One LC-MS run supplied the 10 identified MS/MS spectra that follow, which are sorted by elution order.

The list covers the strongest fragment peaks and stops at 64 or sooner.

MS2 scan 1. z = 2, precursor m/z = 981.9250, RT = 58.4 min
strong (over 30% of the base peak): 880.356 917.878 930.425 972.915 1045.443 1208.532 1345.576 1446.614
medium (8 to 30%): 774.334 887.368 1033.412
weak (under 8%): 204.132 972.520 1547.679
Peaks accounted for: 204.132 [y2 +GK], 930.425 [y7], 1045.443 [y8 +D], 1345.576 [y10 +HY], 1446.614 [y11 +T], 774.334 [y12²⁺ +T], 1033.412 [b9], 880.356 [b14²⁺], 887.368 [y14-NH3²⁺], 972.915 [precursor-H2O²⁺]
Putative IDs: {"ATQDTTHYDYYREDGK": "fairly confident"}
Calculated monoisotopic mass: 1961.8391 Da
Bonds covered: 6 of 15
Order taken from the database: A1-D4, H7-Y8, Y10-D14, G15-K16

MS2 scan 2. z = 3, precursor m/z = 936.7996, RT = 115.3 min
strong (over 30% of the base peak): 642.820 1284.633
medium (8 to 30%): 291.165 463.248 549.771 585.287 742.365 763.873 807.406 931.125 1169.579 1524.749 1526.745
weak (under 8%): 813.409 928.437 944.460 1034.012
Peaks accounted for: 291.165 [y3 +SGK], 463.248 [y5 +TA], 807.406 [y8 +C[Carbamidomethyl]AI], 944.460 [y9 +H], 1284.633 [y13], 642.820 [y13²⁺], 1526.745 [y16 +GGQ], 763.873 [y16²⁺], 1034.012 [y22²⁺], 742.365 [b7], 813.409 [b8 +A], 928.437 [b9 +D], 549.771 [b11²⁺ +VA], 1169.579 [b12 +A], 585.287 [b12²⁺], 1524.749 [b16], 931.125 [precursor-NH3³⁺]
Putative IDs: {"LNDGKDVADVAALGGQPATAHC[Carbamidomethyl]AITASGK": "fairly confident"}
Calculated monoisotopic mass: 2807.3872 Da
Bonds covered: 11 of 28
Order taken from the database: L1-V7, V10-A11, G14-Q16, P17-A20, C22-I24, T25-A26, S27-K29

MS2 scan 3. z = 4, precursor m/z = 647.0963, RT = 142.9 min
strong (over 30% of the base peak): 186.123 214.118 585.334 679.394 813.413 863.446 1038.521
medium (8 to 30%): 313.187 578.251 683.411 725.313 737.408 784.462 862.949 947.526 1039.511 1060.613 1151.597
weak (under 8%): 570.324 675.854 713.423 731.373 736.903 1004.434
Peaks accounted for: 585.334 [y5], 713.423 [y6 +K], 784.462 [y7 +A], 947.526 [y8 +Y], 1060.613 [y9 +L], 679.394 [y12²⁺ +PTV], 736.903 [y13²⁺ +D], 570.324 [b6], 683.411 [b7 +L], 313.187 [int. ALQ], 737.408 [y13²⁺ 13C]
Putative IDs: {"VGDKVALQGNMDPTVLYAKPEAIR": "fairly confident"}
Calculated monoisotopic mass: 2584.3683 Da
Bonds covered: 9 of 23
Order taken from the database: V1-A6, Q8-M11, P13-V15, P20-R24

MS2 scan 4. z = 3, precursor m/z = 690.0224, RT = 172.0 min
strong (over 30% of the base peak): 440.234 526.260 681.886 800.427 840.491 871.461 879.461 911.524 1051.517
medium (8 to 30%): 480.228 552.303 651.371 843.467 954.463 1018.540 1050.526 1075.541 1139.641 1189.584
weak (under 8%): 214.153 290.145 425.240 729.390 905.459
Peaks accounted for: 552.303 [y4], 651.371 [y5 +V], 879.461 [y7 +PM], 440.234 [y7²⁺], 1050.526 [y9 +GN], 729.390 [b7], 800.427 [b8 +A], 871.461 [b9 +A], 1018.540 [b10 +F], 1075.541 [b11 +G], 1189.584 [b12 +N], 843.467 [a9]
Putative IDs: {"LTRTEAGAAFGNPMVYLEK": "fairly confident"}
Calculated monoisotopic mass: 2067.0459 Da
Bonds covered: 8 of 18
Order taken from the database: L1-G7, P13-M14, Y16-K19

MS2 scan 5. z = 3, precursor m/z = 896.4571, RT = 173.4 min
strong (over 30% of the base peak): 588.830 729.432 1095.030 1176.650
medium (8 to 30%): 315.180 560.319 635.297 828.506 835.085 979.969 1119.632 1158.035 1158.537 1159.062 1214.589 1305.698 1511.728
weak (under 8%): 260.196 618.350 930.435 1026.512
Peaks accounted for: 260.196 [y2 +IK], 729.432 [y6], 828.506 [y7 +V], 1119.632 [y10 +PGH], 560.319 [y10²⁺], 1176.650 [y11 +G], 588.830 [y11²⁺], 1305.698 [y12 +E], 1026.512 [y18²⁺], 1095.030 [y19²⁺ +H], 835.085 [y21³⁺ +WK], 635.297 [b10²⁺], 1511.728 [b12 +IE], 930.435 [b16²⁺], 979.969 [b17²⁺ +V], 1158.035 [b20²⁺ +PMQ], 1214.589 [b21²⁺ +L], 618.350 [b5-H2O], 315.180 [int. WK], 1158.537 [b20²⁺ 13C]
Putative IDs: {"IAWKHDVQC[Carbamidomethyl]MIEGPGHVPMQLIK": "confident"}
Calculated monoisotopic mass: 2686.3546 Da
Bonds covered: 11 of 22
Order taken from the database: I1-A2, W3-K4, D6-M10, P14-H16, P18-Q20, I22-K23

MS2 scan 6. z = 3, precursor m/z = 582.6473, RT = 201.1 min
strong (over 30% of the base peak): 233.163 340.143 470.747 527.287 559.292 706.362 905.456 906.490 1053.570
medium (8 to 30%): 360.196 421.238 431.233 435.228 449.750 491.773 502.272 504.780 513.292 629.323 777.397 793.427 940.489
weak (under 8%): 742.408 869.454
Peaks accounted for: 360.196 [y3 +GQR], 431.233 [y4 +A], 502.272 [y5 +A], 559.292 [y6 +G], 706.362 [y7 +F], 777.397 [y8 +A], 905.456 [y10 +GA], 629.323 [b6], 742.408 [b7 +L]
Putative IDs: {"TQTINALVGAAFGAAGQR": "confident"}
Calculated monoisotopic mass: 1744.9220 Da
Bonds covered: 9 of 17
Order taken from the database: T1-A6, G9-A10, G16-R18

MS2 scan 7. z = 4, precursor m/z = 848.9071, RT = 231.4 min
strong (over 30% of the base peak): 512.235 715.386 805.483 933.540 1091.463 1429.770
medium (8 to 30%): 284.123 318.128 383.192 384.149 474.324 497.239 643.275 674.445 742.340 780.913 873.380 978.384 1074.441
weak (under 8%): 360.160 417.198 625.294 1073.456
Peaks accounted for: 474.324 [y4], 674.445 [y6 +TV], 805.483 [y7 +M], 933.540 [y8 +Q], 1429.770 [y13], 715.386 [y13²⁺], 780.913 [y14²⁺ +M], 318.128 [b3 +TTD], 417.198 [b4 +V], 978.384 [b9], 1091.463 [b10 +L], 1073.456 [b10-H2O], 1074.441 [b10-NH3], 284.123 [int. PEG], 360.160 [int. VEM], 383.192 [int. PEGV], 384.149 [int. PGDN], 512.235 [int. PEGVE], 625.294 [int. PGDNIQ], 643.275 [int. PEGVEM]
Putative IDs: {"TTDVTGNC[Carbamidomethyl]ELPEGVEMVMPGDNIQMTVTLIK": "fairly confident"}
Calculated monoisotopic mass: 3391.6020 Da
Bonds covered: 10 of 30
Order taken from the database: T1-D3, T5-E9, P11-V17, P19-I23, T26-V27, T28-K31

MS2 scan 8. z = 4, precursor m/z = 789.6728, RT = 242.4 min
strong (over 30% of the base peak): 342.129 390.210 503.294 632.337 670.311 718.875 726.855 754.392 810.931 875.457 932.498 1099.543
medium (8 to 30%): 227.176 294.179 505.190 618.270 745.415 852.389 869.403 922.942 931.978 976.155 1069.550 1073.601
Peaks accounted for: 390.210 [y4], 503.294 [y5 +L], 632.337 [y6 +E], 745.415 [y7 +I], 1073.601 [y11], 718.875 [y14²⁺ +PEH], 754.392 [y15²⁺ +A], 810.931 [y16²⁺ +I], 875.457 [y17²⁺ +E], 869.403 [b9], 852.389 [b9-NH3], 227.176 [int. LL]
Putative IDs: {"GNLNNDLGAPLTLLEIAPEHSAAVIELGASR": "fairly confident"}
Calculated monoisotopic mass: 3154.6622 Da
Bonds covered: 10 of 30
Order taken from the database: G1-A9, P10-L14, P18-H20, S21-V24, G28-R31

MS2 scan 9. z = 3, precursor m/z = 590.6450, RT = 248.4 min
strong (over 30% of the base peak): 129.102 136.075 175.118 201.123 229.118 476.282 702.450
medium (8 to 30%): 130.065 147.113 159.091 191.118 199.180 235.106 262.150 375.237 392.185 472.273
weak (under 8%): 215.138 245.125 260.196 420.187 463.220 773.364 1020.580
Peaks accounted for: 175.118 [y1 +R], 262.150 [y2 +S], 375.237 [y3 +L], 476.282 [y4 +T], 702.450 [y6 +LL], 1020.580 [y9 +GNF], 229.118 [b2 +ID], 392.185 [b3 +Y], 463.220 [b4 +A], 245.125 [y2-NH3], 201.123 [a2], 215.138 [int. LT], 235.106 [int. YA], 420.187 [int. TGNF], 136.075 [immonium Y], 159.091 [immonium W]
Putative IDs: {"IDYAWTGNFLLTLSR": "confident"}
Calculated monoisotopic mass: 1768.9148 Da
Bonds covered: 9 of 14
Order taken from the database: I1-D2, W5-T6, G7-F9

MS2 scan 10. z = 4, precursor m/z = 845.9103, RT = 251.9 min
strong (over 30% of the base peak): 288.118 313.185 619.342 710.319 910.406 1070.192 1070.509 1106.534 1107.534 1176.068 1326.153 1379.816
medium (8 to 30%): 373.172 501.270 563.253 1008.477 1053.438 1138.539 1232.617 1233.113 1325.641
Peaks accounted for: 563.253 [y4], 710.319 [y5 +F], 910.406 [y7 +AE], 1106.534 [y9 +PV], 1107.534 [y19²⁺], 1176.068 [y20²⁺ +H], 1232.617 [y21²⁺ +L], 1325.641 [y22²⁺ +W], 1070.192 [y27³⁺], 288.118 [b3 +TAD], 1070.509 [y18-NH3²⁺], 1233.113 [y21²⁺ 13C], 1326.153 [y22²⁺ 13C]
Putative IDs: {"TADAC[Carbamidomethyl]VIWLHGLGADRYDFLPVAEFMQER": "fairly confident"}
Calculated monoisotopic mass: 3379.6118 Da
Bonds covered: 10 of 28
Order taken from the database: T1-A2, A4-I7, G11-L20, P21-V22, A23-E24, M26-R29

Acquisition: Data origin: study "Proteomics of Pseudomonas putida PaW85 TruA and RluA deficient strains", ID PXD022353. Biological source: Pseudomonas putida KT2440. Recorded for this sample: strain: PaW85 (KT2440 isogenic); material: whole cells; genotype: rluA deletion; medium: M9 glucose + casamino acids; time: mid-log phase. The protein sample was treated with trypsin for digestion. Acquisition was done on LTQ Orbitrap XL.